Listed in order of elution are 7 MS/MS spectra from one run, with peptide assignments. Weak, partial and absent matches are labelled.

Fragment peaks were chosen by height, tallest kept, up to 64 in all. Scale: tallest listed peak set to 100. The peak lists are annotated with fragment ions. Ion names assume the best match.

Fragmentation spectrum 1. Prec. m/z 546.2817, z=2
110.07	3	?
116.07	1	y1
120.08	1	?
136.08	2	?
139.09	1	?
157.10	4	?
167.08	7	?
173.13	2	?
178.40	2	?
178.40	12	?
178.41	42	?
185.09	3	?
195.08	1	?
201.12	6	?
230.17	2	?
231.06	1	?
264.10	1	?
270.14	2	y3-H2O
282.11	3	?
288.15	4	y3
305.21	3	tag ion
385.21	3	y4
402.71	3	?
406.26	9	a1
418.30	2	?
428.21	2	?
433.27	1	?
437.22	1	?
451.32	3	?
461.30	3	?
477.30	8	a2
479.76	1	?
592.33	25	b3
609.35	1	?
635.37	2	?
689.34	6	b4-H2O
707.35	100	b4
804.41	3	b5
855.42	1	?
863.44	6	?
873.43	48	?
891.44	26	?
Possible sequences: {"(tmtpro)-EASDPATP": "probable, 90%"}
Formula: C40[13C]7H75N9[15N]2O18 | Precursor mass error: +2.0 ppm | Matched intensity: 46% | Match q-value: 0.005 | Termini: one end was not made by the enzyme

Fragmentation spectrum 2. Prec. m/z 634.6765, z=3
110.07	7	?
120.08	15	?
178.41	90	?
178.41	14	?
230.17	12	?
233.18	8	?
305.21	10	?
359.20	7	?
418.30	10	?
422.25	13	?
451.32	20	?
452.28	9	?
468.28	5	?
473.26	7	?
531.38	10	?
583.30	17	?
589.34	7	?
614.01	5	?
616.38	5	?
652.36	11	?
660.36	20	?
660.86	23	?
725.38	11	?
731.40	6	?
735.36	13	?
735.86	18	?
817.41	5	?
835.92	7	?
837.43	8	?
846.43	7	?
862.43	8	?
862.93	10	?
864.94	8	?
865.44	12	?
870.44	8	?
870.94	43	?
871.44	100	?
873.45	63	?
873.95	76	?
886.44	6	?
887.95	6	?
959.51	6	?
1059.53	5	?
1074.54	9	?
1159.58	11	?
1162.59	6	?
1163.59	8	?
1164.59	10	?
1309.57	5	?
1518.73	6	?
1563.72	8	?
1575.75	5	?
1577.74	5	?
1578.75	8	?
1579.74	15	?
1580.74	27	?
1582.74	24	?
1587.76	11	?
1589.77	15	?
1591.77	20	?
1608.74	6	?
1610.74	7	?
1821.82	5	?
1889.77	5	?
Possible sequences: not identified

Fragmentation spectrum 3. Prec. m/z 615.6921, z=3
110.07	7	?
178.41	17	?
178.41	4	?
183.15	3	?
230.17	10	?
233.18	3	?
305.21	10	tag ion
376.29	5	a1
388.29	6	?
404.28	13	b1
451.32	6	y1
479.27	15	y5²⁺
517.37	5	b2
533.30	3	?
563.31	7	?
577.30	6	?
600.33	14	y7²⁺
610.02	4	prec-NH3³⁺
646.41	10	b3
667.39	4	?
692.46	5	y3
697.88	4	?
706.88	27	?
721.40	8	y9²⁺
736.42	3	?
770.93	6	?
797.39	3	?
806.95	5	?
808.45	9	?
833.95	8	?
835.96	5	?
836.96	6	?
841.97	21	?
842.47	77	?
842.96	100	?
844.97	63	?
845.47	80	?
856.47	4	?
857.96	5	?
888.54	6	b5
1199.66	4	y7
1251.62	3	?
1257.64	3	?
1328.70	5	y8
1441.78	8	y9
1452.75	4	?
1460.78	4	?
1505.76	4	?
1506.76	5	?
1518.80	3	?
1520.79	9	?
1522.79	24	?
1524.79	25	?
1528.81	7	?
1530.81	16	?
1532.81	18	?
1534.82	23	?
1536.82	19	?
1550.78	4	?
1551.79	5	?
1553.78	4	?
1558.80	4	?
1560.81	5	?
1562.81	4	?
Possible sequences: {"(tmtpro)-VLELENELQK(tmtpro) with a sodium ion in place of a proton (+21.982 Da) (unlocalised)": "uncertain, 40%"}

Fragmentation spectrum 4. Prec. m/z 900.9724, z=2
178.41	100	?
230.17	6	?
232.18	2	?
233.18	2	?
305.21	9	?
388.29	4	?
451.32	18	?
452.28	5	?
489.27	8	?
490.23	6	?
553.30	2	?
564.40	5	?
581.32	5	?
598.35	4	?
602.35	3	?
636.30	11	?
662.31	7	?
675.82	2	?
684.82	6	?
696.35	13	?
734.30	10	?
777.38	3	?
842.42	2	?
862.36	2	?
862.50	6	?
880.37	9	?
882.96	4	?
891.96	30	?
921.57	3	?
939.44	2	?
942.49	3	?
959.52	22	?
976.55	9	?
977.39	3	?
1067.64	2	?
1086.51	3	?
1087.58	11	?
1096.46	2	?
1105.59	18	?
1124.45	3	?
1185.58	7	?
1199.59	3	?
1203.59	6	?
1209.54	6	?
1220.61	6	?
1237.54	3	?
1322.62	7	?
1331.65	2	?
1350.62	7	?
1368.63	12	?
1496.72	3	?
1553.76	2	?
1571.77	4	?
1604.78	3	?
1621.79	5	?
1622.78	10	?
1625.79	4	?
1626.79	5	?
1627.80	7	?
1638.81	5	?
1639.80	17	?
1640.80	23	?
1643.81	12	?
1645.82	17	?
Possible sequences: not identified

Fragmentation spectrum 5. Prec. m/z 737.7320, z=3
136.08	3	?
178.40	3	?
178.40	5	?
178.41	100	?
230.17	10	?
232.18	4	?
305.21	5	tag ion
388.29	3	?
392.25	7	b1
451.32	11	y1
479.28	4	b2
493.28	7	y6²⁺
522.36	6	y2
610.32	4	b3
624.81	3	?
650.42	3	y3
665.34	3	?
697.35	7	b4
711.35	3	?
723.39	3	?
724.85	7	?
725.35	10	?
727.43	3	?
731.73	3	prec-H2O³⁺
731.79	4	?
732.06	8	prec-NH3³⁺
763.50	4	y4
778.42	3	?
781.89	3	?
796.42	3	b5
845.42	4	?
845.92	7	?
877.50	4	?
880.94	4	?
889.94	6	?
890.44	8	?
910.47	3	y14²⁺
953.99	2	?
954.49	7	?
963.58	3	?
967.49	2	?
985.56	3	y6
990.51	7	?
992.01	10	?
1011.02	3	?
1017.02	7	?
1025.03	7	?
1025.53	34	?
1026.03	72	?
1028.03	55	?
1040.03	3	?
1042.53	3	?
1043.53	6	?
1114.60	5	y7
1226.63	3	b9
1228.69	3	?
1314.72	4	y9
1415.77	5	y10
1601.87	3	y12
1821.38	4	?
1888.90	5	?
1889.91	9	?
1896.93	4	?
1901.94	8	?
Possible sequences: {"(tmtpro)-SSMSVTSLEAELQAK(tmtpro) + a sodium ion in place of a proton (+21.982 Da) (site open)": "probable, 90%"}

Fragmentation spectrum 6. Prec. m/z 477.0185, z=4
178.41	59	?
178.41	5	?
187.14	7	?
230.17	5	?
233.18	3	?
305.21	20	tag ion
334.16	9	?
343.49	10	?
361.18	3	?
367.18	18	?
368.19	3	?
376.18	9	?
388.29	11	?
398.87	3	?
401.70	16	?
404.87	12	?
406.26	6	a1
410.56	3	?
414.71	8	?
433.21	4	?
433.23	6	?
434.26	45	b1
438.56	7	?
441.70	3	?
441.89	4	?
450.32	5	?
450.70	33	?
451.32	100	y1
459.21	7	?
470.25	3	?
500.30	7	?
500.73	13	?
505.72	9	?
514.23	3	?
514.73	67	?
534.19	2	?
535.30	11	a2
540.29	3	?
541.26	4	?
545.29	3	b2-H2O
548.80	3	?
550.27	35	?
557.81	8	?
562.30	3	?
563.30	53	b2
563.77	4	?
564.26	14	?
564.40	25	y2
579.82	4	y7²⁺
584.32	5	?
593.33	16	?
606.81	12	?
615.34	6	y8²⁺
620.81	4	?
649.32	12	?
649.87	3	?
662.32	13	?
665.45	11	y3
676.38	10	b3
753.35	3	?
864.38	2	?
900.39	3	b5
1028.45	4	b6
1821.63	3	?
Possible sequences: {"(tmtpro)-EELADQVLTLK(tmtpro), carrying a calcium ion in place of two protons (+37.947 Da) at an undetermined site": "probable, 90%"}

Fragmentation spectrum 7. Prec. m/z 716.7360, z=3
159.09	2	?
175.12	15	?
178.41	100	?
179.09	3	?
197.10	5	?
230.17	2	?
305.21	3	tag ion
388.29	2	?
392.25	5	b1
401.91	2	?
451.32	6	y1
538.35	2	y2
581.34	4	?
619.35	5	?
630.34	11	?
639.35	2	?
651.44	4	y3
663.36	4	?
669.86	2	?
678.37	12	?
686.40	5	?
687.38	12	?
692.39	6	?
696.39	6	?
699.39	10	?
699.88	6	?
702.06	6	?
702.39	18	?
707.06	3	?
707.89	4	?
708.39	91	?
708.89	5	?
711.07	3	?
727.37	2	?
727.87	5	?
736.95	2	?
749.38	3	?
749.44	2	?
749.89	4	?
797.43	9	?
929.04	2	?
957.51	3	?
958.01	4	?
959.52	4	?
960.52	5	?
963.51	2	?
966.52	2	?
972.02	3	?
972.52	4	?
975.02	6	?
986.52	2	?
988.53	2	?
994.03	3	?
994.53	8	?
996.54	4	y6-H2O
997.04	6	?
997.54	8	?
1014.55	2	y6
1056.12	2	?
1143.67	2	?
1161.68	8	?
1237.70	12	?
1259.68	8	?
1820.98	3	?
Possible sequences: {"(tmtpro)-SPFTVGVAAPLDLSK(tmtpro) with a calcium ion in place of two protons (+37.947 Da); the site is not settled": "uncertain, 40%"}

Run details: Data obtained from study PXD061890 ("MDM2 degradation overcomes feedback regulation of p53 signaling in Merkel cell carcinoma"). The sample was sourced from Homo sapiens. Peptides were produced with trypsin as the protease. Tandem mass spectra were obtained on Orbitrap Fusion Lumos by means of HCD fragmentation.